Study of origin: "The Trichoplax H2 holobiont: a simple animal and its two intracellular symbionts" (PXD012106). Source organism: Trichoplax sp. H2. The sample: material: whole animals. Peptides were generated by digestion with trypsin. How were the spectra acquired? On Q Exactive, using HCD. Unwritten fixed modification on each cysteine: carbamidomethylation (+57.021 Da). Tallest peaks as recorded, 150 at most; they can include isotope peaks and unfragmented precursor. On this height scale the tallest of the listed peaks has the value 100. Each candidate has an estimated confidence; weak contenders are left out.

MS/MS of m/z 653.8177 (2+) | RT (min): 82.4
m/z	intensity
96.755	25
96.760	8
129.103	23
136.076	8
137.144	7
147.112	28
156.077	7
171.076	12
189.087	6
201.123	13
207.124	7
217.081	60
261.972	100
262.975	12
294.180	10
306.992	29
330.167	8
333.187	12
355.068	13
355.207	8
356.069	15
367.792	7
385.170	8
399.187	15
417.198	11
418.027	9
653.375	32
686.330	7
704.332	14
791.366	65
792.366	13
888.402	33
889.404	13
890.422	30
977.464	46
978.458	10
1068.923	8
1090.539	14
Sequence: TDISVSYADAHK (confident, 99%)
Formula: C56H87N15O21; Monoisotopic mass: 1305.6201 Da; Intensity explained: 49%; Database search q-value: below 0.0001; Observed mass: 1305.621 Da
Annotation: 129.103 is y1-H2O, 136.076 is Imm-Y, 147.112 is y1, 189.087 is a2, 201.123 is internal IS, 217.081 is b2, 330.167 is b3, 355.207 is y3, 399.187 is b4-H2O, 417.198 is b4, 686.330 is y6-H2O, 704.332 is y6, 791.366 is y7, 792.366 is y7 isotope, 890.422 is y8, 977.464 is y9, 1090.539 is y10